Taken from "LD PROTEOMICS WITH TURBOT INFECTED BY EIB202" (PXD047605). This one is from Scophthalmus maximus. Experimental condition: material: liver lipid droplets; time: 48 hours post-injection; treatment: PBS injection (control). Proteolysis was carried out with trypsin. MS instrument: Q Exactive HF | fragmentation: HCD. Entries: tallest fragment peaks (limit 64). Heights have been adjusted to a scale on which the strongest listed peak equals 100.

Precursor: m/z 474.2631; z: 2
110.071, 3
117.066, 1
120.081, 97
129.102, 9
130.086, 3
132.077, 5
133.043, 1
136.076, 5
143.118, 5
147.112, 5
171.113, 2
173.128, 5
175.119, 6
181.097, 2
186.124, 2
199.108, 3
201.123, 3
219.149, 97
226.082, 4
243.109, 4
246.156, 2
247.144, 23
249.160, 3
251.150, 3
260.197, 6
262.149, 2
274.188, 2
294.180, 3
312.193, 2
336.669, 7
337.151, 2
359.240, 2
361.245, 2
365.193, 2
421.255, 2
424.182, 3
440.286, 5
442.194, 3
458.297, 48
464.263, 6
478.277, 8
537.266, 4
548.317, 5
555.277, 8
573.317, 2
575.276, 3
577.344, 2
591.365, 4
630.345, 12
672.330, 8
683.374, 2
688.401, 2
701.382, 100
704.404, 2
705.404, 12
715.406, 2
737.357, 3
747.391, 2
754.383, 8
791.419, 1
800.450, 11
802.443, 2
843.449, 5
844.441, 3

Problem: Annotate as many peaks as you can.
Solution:
701.382: y(7)
219.149: a(2)
120.081: imm F
458.297: y(4)
247.144: b(2)
630.345: y(6)
800.450: y(8)
129.102: y(1)-H2O
260.197: y(2)
440.286: y(4)-H2O
143.118: internal VA-CO
147.112: y(1)
199.108: internal PT
294.180: internal PTL-H2O
130.086: y(1)-NH3
683.374: y(7)-H2O
171.113: internal VA
312.193: internal PTL
181.097: internal PT-H2O
361.245: y(3)

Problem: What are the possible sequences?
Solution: {"FVAGDPTLK": "99%"}
Probably mixed in: NQNLGFVR, charge 2, m/z 474.26; its peaks: y(1) 175.119, b(2) 243.109, y(2) 274.188, y(3) 421.255, y(4) 478.277, y(5) 591.365, y(6) 705.404